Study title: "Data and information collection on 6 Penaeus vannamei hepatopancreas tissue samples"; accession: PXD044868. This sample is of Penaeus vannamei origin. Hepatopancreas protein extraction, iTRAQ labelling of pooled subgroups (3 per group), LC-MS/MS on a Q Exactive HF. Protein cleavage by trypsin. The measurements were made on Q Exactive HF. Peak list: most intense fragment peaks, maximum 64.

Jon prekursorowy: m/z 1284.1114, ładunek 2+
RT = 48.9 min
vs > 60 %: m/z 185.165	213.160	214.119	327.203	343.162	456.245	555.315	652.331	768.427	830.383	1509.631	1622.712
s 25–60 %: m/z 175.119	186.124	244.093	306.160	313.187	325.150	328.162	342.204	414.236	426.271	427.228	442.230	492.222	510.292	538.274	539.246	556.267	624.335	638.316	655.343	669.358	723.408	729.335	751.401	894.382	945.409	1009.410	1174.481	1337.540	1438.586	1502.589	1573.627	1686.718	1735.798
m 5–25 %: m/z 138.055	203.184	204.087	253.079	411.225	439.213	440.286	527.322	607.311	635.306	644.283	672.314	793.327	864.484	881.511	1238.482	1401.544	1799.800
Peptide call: IVENVNVIIATYNDDTGPM[Oxidation]GEMR (fair) / IVENVNVIIATYNDDTGP[Oxidation]MGEMR (speculative)
Marked peaks (first sequence):
y(1): 175.119
a(2): 185.165
b(2): 213.160
y(2): 306.160
int(VNV): 313.187
int(VEN-H2O): 325.150
int(NVI): 327.203
int(NVN): 328.162
b(3): 342.204
int(VEN): 343.162
int(VNVI): 426.271
int(NVNV): 427.228
int(NVII): 440.286
int(VENV): 442.230
b(4): 456.245
y(4): 492.222
a(5): 527.322
b(5): 555.315
b(6)-NH3: 652.331
b(6): 669.358
y(6)-CH4SO: 672.314
y(7)-CH4SO: 729.335
b(7)-NH3: 751.401
b(7): 768.427
y(7): 793.327
y(8)-CH4SO: 830.383
b(8)-NH3: 864.484
b(8): 881.511
y(8): 894.382
y(9)-CH4SO: 945.409
y(9): 1009.410
y(11)-CH4SO: 1174.481
y(11): 1238.482
y(12)-CH4SO: 1337.540
y(12): 1401.544
y(13)-CH4SO: 1438.586
y(13): 1502.589
y(14)-CH4SO: 1509.631
y(14): 1573.627
y(15)-CH4SO: 1622.712
y(15): 1686.718
y(16)-CH4SO: 1735.798
y(16): 1799.800